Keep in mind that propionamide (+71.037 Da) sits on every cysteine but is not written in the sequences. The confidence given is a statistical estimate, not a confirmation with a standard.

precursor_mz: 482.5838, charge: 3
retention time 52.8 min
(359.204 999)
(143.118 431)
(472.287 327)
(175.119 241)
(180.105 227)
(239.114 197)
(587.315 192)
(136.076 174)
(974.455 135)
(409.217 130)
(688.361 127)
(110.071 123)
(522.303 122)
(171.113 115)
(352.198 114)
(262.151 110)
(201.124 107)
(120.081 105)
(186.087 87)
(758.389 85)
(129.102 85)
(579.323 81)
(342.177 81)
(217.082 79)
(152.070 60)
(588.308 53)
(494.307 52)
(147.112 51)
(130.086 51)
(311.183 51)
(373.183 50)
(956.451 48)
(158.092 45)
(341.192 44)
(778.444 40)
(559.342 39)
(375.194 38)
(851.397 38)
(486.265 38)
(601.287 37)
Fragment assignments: -
Peptide: not identified

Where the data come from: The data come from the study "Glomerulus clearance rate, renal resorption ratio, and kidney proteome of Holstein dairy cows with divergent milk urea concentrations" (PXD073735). The sample comes from Bos taurus. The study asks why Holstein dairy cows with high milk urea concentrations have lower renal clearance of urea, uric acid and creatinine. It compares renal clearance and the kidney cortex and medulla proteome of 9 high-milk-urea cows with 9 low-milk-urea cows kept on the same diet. The sample: strain: German Holstein; material: kidney cortex and medulla; medium: total mixed ration, 15% crude protein. The digest was prepared with trypsin. The instrument was Q Exactive HF.